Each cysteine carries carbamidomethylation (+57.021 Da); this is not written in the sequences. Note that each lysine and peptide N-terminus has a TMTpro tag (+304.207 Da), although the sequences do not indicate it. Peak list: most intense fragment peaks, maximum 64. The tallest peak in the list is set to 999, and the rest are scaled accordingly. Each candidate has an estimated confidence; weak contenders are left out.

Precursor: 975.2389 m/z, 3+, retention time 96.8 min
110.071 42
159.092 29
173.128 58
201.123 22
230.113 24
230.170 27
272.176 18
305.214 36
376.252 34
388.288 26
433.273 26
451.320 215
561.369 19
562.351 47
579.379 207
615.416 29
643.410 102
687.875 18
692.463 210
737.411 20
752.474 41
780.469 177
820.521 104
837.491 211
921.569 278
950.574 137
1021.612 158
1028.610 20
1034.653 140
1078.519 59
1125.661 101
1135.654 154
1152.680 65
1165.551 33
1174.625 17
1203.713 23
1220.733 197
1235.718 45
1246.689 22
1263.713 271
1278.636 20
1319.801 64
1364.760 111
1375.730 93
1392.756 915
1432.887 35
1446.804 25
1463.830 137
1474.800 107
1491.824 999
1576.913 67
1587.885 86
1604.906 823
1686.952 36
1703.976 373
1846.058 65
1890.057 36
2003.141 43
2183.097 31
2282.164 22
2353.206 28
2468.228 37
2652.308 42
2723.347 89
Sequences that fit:
* AGPLHGLANQEVLVWLTQLQK, 99%
PTMs: only the fixed ones
Calculated monoisotopic mass: 2922.6940 Da
Error: +0.3 ppm
Bonds covered: 19 of 20
Neutral mass: 2922.695 Da
Peptide ends: one end was not made by the enzyme
Ions assigned: 110.071 [immonium H] | 159.092 [immonium W] | 230.113 [internal TQ] | 305.214 [cleaved tag] | 376.252 [b(1)] | 433.273 [b(2)] | 451.320 [y(1)] | 561.369 [y(2)-H2O] | 562.351 [y(2)-NH3] | 579.379 [y(2)] | 615.416 [a(4)] | 643.410 [b(4)] | 687.875 [b(11)-H2O++] | 692.463 [y(3)] | 737.411 [b(12)-H2O++] | 752.474 [a(5)] | 780.469 [b(5)] | 820.521 [y(4)] | 837.491 [b(6)] | 921.569 [y(5)] | 950.574 [b(7)] | 1021.612 [b(8)] | 1034.653 [y(6)] | 1135.654 [b(9)] | 1203.713 [y(7)-NH3] | 1220.733 [y(7)] | 1235.718 [a(10)] | 1246.689 [b(10)-NH3] | 1263.713 [b(10)] | 1319.801 [y(8)] | 1364.760 [a(11)] | 1375.730 [b(11)-NH3] | 1392.756 [b(11)] | 1432.887 [y(9)] | 1463.830 [a(12)] | 1474.800 [b(12)-NH3] | 1491.824 [b(12)] | 1576.913 [a(13)] | 1587.885 [b(13)-NH3] | 1604.906 [b(13)] | 1686.952 [b(14)-NH3] | 1703.976 [b(14)] | 1890.057 [b(15)] | 2003.141 [b(16)]

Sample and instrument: Sampled organism(s): Rattus norvegicus. Sample details: material: hippocampus; time: young adult (8 weeks old at start); tmt mix: ethanol gavage and water gavage rats; fraction: 20. Enzymatic digestion was performed using trypsin. Mass spectrometer used: Q Exactive HF.